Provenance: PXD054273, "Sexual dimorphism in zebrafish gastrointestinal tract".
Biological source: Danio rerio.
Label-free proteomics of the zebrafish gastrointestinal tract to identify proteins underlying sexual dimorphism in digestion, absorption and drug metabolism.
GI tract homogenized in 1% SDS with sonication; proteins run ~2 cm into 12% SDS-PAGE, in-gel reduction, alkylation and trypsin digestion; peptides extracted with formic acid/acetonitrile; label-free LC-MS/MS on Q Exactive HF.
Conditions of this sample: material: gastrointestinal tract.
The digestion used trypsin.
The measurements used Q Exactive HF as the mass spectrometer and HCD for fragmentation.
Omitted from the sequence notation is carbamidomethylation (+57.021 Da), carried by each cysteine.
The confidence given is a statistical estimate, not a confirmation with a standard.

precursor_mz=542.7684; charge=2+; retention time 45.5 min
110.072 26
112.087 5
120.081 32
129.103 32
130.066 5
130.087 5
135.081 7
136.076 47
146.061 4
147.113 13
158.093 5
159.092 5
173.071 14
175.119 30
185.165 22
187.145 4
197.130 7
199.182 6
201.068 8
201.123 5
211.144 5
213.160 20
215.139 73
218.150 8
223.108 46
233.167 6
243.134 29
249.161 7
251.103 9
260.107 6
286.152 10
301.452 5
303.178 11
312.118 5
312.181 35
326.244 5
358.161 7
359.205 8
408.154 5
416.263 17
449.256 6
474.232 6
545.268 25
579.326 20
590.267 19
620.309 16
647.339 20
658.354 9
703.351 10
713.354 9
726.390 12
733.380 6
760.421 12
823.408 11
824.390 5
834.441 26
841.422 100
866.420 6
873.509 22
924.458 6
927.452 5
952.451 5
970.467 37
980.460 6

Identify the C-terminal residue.
Lysine, K.

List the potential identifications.
SYTISWEAK
Estimated confidence: 99%
Alternative assignments: none

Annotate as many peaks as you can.
129.10 (y(1)-H2O); 130.09 (y(1)-NH3); 136.08 (imm(Y)); 147.11 (y(1)); 159.09 (imm(W)); 201.12 (y(2)-NH3); 218.15 (y(2)); 223.11 (a(2)); 251.10 (b(2)); 620.31 (y(5)); 733.38 (y(6)); 834.44 (y(7)); 980.46 (y(8)-NH3)

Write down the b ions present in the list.
b2.